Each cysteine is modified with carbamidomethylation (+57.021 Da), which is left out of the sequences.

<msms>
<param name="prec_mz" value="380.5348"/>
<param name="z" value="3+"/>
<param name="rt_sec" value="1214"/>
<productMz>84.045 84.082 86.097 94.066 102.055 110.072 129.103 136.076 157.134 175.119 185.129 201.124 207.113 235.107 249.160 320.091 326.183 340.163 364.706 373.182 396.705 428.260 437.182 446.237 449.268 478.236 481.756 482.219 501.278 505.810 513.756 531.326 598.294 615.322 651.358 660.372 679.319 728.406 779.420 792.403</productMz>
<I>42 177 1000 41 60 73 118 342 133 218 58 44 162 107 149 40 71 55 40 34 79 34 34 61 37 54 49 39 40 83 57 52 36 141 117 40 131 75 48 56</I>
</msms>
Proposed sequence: IAYINKM(ox)DR (confidence 99%)
PTMs: oxidation on M7
Share of listed intensity explained: 73%
Bonds covered: 6 of 8
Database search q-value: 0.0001
Stretches of unproven order: N5-K6, M7-D8
Fragment assignments: {"84.082": "immonium K-NH3", "86.097": "immonium L/I", "136.076": "immonium Y", "157.134": "a2", "175.119": "y1", "185.129": "b2", "207.113": "int. AY-CO", "235.107": "int. AY", "340.163": "y5++", "364.706": "y6-CH4SO++", "373.182": "y3-CH4SO", "396.705": "y6++", "437.182": "y3", "446.237": "y7-CH4SO++", "478.236": "y7++", "481.756": "y8-CH4SO++", "501.278": "y4-CH4SO", "513.756": "y8++", "615.322": "y5-CH4SO", "679.319": "y5", "728.406": "y6-CH4SO", "792.403": "y6"}

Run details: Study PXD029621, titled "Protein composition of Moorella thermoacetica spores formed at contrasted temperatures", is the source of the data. Sample source (organism): Moorella thermoacetica ATCC 39073. Enzyme used for proteolysis: trypsin. The instrument was Exactive Plus, and the fragmentation method was HCD.